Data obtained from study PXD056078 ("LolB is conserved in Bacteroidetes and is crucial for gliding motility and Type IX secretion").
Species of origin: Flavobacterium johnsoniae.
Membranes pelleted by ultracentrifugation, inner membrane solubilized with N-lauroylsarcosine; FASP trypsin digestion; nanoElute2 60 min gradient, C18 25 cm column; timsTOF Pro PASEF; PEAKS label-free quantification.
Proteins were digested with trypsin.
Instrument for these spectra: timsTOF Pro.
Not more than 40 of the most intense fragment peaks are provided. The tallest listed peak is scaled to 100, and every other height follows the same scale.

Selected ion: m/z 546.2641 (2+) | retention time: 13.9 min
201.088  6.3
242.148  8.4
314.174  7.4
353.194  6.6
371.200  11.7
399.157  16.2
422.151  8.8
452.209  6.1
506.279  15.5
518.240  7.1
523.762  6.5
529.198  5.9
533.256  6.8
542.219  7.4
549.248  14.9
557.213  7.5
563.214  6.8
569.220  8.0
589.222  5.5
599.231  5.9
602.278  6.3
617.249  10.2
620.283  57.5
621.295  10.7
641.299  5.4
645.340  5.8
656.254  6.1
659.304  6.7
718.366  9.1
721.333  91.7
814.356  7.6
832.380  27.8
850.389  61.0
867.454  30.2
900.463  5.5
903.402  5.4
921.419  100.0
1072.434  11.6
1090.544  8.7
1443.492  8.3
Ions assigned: 549.248 y5; 620.283 y6; 721.333 y7; 850.389 y8; 921.419 y9; 242.148 b3; 602.278 y6-H2O; 832.380 y8-H2O; 903.402 y9-H2O; 452.209 y9-H2O 2+; 201.088 internal AE
Leading candidate: GIAETADEASK
Certainty: firm
Also possible: nothing close
PTMs: none; Chemical formula: C44H74N12O20; Calculated monoisotopic mass: 1090.5142 Da; Bonds covered: 5 of 10; Protein: Carbamoyl-phosphate synthase large subunit (SAMN05444388_10380, A0A1M7DXS4); Position in protein: 702-712; Cleavage: one end was not made by the enzyme; Stretches of unproven order: G1-I2, D7-K11